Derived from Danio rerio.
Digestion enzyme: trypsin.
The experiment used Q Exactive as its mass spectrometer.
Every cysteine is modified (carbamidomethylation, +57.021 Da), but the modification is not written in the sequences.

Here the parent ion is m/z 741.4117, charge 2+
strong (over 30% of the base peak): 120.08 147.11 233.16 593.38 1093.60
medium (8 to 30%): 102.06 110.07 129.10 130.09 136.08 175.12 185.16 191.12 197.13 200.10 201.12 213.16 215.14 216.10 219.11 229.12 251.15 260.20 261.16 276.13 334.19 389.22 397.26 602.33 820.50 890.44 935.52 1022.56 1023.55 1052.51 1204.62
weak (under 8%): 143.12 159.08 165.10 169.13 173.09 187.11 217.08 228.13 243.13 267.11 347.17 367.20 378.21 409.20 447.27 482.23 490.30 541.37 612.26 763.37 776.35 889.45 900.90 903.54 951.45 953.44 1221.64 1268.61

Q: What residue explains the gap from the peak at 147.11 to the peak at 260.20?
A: The step is 113.09; leucine or isoleucine (L/I) has residue mass 113.08 and matches it.

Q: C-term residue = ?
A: Residue: lysine (K).

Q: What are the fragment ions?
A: 147.11 = y1 +K, 260.20 = y2 +L, 397.26 = y3 +H, 593.38 = y5 +PV, 820.50 = y7 +NI, 935.52 = y8 +D, 1022.56 = y9 +S, 1093.60 = y10 +A, 1221.64 = y11 +Q, 261.16 = b2 +IF, 389.22 = b3 +Q, 776.35 = b7, 889.45 = b8 +I, 129.10 = y1-H2O, 130.09 = y1-NH3, 602.33 = y11-H2O^2+, 1204.62 = b11-H2O, 233.16 = a2, 159.08 = internal-AS, 169.13 = internal-PV-CO, 197.13 = internal-PV, 200.10 = internal-QA, 228.13 = internal-NI, 251.15 = internal-HL, 276.13 = internal-FQ, 334.19 = internal-PVH, 347.17 = internal-FQA, 447.27 = internal-IPVH, 110.07 = imm H, 120.08 = imm F

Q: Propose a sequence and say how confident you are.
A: IFQASDNIPVHLK (confidence 99%)